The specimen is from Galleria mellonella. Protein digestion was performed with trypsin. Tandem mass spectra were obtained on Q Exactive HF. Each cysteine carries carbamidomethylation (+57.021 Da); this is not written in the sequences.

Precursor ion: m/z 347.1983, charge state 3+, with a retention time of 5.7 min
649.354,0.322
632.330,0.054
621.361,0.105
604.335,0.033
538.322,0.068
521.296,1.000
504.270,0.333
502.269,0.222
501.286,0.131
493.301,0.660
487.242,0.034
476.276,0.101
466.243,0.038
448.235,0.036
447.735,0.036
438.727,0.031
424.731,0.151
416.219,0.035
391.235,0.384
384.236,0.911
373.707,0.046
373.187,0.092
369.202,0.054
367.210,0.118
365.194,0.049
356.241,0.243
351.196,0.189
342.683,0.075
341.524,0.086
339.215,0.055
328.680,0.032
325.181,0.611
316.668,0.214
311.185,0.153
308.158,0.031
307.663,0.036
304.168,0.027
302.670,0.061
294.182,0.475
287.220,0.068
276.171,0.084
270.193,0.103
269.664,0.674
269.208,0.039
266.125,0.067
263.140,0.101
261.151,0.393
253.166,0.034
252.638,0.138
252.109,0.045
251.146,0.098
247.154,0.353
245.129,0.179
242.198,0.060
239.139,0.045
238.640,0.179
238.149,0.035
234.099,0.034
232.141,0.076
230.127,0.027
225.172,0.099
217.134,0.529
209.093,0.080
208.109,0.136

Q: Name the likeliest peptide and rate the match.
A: RLNHQPFK
How sure: almost certain

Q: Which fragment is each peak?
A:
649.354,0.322 b5
632.330,0.054 b5-NH3
621.361,0.105 a5
604.335,0.033 ?
538.322,0.068 ?
521.296,1.000 b4
504.270,0.333 b4-NH3
502.269,0.222 y4-NH3
501.286,0.131 y4-H2O
493.301,0.660 a4
487.242,0.034 ?
476.276,0.101 ?
466.243,0.038 ?
448.235,0.036 ?
447.735,0.036 ?
438.727,0.031 b7-NH3^2+
424.731,0.151 ?
416.219,0.035 ?
391.235,0.384 y3
384.236,0.911 b3
373.707,0.046 b6^2+
373.187,0.092 int. QPF
369.202,0.054 ?
367.210,0.118 b3-NH3
365.194,0.049 b6-NH3^2+
356.241,0.243 a3
351.196,0.189 ?
342.683,0.075 ?
341.524,0.086 parent-NH3^3+
339.215,0.055 ?
328.680,0.032 y5^2+
325.181,0.611 b5^2+
316.668,0.214 b5-NH3^2+
311.185,0.153 ?
308.158,0.031 ?
307.663,0.036 ?
304.168,0.027 ?
302.670,0.061 ?
294.182,0.475 y2
287.220,0.068 ?
276.171,0.084 y2-H2O
270.193,0.103 b2
269.664,0.674 ?
269.208,0.039 ?
266.125,0.067 int. HQ
263.140,0.101 ?
261.151,0.393 b4^2+
253.166,0.034 b2-NH3
252.638,0.138 b4-NH3^2+
252.109,0.045 int. NH
251.146,0.098 ?
247.154,0.353 ?
245.129,0.179 int. PF
242.198,0.060 a2
239.139,0.045 ?
238.640,0.179 ?
238.149,0.035 ?
234.099,0.034 ?
232.141,0.076 ?
230.127,0.027 ?
225.172,0.099 ?
217.134,0.529 int. PF-CO
209.093,0.080 ?
208.109,0.136 ?

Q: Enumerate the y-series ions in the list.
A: y2, y3 and y5.

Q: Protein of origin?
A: Basic juvenile hormone-suppressible protein 2-like (LOC113516016, A0A6J1WMG8), residues 509 to 516 (other genes whose proteins hold it: 1).

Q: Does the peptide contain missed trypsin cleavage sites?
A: Missed after R1; count 1.

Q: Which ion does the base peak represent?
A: The ion at m/z 521.296 is b4, corresponding to the first 4 residues (RLNH), charge 1+.